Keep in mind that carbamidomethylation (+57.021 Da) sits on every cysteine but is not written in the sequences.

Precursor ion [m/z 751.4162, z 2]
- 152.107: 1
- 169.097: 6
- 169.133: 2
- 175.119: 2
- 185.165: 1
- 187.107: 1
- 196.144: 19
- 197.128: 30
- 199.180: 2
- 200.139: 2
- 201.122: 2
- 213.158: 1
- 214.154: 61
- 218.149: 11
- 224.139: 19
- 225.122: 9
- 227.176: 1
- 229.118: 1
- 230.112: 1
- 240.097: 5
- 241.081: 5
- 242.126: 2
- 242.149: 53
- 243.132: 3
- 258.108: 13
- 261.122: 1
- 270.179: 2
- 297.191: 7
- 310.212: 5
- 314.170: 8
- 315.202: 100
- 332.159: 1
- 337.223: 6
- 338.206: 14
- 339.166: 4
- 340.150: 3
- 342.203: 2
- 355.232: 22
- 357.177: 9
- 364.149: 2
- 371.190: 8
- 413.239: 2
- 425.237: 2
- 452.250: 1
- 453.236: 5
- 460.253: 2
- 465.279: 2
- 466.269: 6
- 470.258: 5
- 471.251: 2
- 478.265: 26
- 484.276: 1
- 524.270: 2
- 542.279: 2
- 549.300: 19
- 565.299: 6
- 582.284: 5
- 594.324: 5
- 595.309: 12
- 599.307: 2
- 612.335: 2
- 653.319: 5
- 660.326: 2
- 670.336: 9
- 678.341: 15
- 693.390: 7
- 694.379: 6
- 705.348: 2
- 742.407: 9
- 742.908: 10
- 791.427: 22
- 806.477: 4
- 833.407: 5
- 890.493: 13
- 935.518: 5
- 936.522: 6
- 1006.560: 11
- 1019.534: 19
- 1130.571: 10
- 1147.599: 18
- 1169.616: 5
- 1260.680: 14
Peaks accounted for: no assignments
Possible peptides: no reliable match

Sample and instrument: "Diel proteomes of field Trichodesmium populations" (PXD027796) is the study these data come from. Recorded for this sample: organism: Trichodesmium; material: colonies of mixed morphology; setting: open ocean surface, subtropical Atlantic; extract: SDS protein extract, tryptic digest. Protein cleavage by trypsin. The mass spectrometer used for acquisition was Q Exactive HF.